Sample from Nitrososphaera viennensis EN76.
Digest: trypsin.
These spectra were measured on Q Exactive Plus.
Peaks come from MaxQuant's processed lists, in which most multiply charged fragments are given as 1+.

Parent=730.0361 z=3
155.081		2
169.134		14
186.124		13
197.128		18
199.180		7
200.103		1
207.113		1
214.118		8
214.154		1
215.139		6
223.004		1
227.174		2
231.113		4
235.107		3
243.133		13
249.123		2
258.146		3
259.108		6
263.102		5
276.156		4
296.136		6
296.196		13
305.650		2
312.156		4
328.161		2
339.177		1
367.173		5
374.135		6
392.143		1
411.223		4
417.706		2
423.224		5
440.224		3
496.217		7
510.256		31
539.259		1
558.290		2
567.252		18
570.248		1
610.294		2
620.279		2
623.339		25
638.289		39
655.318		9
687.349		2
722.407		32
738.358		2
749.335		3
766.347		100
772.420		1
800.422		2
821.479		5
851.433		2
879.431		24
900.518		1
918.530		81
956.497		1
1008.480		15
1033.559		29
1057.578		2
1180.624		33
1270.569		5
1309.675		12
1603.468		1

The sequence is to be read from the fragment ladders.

For the precursor at m/z 730.0361 in charge state 3+, the neutral mass is 2187.086 Da.

From the C-terminus, the y series, with water plus one proton (19.018) as its origin:
y2 276.156: +257.138 = possibly E + K, or R + T
y3 423.224: +147.068 = F
y4 510.256: +87.032 = S
y5 623.339: +113.083 = L/I
y6 722.407: +99.068 = V
y7 821.479: +99.072 = V
y8 918.530: +97.051 = P
y9 1033.559: +115.029 = D
y10 1180.624: +147.065 = F
y11 1309.675: +129.051 = E
Final y -> MH+: 878.42 = a gap, not read here

b series, read from the N-terminus, beginning at a proton (1.007):
b? 296.136: +295.129 = a gap, not read here
b? 367.173: +71.037 = A
b? 496.217: +129.044 = E
b? 567.252: +71.035 = A
b? 638.289: +71.037 = A
b? 766.347: +128.058 = Q
b? 879.431: +113.084 = L/I
b? 1008.480: +129.049 = E
b? 1270.569: +262.089 = possibly D + F, or M + M

Sequence with mass gaps: (295.129 Da)AEAAQLEFDPVVLSF(257.138 Da). Each L may be isoleucine.

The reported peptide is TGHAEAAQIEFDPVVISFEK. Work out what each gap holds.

295.129 Da is TGH, whose residues add up to 295.128.
257.138 Da is EK, whose residues add up to 257.138.
Whole peptide: calculated 2187.085 Da, measured 2187.086.

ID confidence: almost certain
Peak labels: 766.347 b8 | 918.530 y8 | 638.289 b7 | 1180.624 y10 | 722.407 y6 | 510.256 y4 | 1033.559 y9 | 623.339 y5 | 879.431 b9 | 197.128 internal PV | 567.252 b6 | 1008.480 b10 | 169.134 internal PV-CO | 243.133 internal IE | 296.196 internal PVV | 1309.675 y11 | 496.217 b5 | 215.139 internal IE-CO | 374.135 internal EFD-H2O | 296.136 b3 | 263.102 internal FD | 821.479 y7 | 423.224 y3 | 1270.569 b12 | 367.173 b4 | 312.156 internal DPV | 411.223 internal DPVV | 276.156 y2 | 235.107 internal SF | 258.146 y2-H2O | 440.224 b9²⁺ | 851.433 a9 | 620.279 b7-H2O | 738.358 a8 | 610.294 a7 | 200.103 internal AQ | 539.259 a6 | 207.113 internal SF-CO | 392.143 internal EFD | 339.177 a4 | 900.518 y8-H2O